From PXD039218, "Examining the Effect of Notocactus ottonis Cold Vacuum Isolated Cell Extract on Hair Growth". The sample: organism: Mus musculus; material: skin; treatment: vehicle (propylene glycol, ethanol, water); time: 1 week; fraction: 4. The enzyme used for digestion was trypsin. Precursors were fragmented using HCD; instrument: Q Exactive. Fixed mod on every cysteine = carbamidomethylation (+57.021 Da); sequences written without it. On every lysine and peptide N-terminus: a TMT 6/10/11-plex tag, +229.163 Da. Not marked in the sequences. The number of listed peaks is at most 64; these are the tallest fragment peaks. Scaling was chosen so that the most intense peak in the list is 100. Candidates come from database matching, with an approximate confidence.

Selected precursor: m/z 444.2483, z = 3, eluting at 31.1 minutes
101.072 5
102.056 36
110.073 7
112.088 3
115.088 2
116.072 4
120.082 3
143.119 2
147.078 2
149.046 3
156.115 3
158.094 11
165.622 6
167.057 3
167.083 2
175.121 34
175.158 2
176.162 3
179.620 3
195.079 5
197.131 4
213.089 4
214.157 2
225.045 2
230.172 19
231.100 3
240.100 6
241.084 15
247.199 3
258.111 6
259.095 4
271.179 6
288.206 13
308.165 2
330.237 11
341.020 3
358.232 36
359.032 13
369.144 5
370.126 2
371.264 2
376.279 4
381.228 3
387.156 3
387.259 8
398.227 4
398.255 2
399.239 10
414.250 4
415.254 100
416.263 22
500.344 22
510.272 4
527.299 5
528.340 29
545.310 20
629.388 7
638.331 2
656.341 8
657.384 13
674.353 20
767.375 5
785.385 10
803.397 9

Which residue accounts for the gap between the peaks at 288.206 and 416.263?
The spacing comes out at 128.057. That corresponds to glutamine (Q), residue mass 128.059.

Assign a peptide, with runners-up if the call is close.
QGLEEEQLR (99%)

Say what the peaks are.
y1 175.121, y2 288.206, y3 416.263, y4 545.310, y5 674.353, y6 803.397, b1 358.232, b2 415.254, b3 528.340, b4 657.384, y1-NH3 158.094, y2-NH3 271.179, y3-H2O 398.255, y3-NH3 399.239, y4-H2O 527.299, y5-H2O 656.341, y6-H2O 785.385, b2-NH3 398.227, a1 330.237, a2 387.259, a3 500.344, a4 629.388, int(EE-CO) 231.100, int(EQ-H2O) 240.100, int(EE-H2O) 241.084, int(EQ) 258.111, int(EE) 259.095, int(EEQ-H2O) 369.144, int(EEQ) 387.156, Imm-Q 101.072, Imm-E 102.056, Imm-R-NH3 112.088, cleaved tag 230.172

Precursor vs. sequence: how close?
Calc. m/z 444.2437, error +10.5 ppm.